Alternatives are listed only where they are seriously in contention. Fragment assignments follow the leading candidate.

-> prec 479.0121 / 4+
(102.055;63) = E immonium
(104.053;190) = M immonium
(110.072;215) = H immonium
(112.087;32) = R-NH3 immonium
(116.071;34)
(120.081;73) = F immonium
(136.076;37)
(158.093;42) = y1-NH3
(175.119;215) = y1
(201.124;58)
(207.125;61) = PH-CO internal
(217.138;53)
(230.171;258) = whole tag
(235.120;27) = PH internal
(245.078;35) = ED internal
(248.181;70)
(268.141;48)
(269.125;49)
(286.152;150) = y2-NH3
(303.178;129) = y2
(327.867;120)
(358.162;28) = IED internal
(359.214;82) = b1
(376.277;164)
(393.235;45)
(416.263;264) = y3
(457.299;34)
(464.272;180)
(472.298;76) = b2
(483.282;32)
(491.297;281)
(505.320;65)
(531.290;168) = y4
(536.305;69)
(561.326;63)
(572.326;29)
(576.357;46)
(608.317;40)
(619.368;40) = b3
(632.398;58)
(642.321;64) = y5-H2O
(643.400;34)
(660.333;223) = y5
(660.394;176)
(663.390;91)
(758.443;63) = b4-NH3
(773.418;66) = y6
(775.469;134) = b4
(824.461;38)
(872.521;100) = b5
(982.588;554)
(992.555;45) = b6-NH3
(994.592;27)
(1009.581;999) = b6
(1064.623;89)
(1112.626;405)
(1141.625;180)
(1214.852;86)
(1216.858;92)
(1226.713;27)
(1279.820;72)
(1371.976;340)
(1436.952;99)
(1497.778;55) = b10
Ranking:
1. [TMT6plex]-ELFRPHMIEDIQR (99%)
Modified residues: a TMT 6/10/11-plex tag on the N-terminus
Elemental formula: C82[13C]4H138N23[15N]O23S
Calculated mass: 1912.0192 Da
Precursor error: +0.1 ppm
Explained intensity: 50%
Bonds covered: 12 of 12
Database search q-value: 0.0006
Protein match: Caspase-9 (CASP9, P55211)
Location: 33-45
Organism: Homo sapiens
Observed mass: 1912.019 Da
Order taken from the database: none

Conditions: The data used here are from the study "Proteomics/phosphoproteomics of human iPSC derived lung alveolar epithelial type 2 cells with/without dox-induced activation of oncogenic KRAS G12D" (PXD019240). Sample: Homo sapiens. Experimental condition: strain: iPSC line with NKX2-1 GFP and SFTPC tdTomato reporters; material: iPSC-derived alveolar epithelial type 2 cells; genotype: doxycycline-inducible KRAS G12D in AAVS1; extract: whole proteome; tmt mix: doxycycline vs vehicle. The digest was prepared with trypsin. The instrument in this experiment was Q Exactive HF-X. Peaks come from MaxQuant's processed lists, in which most multiply charged fragments are given as 1+.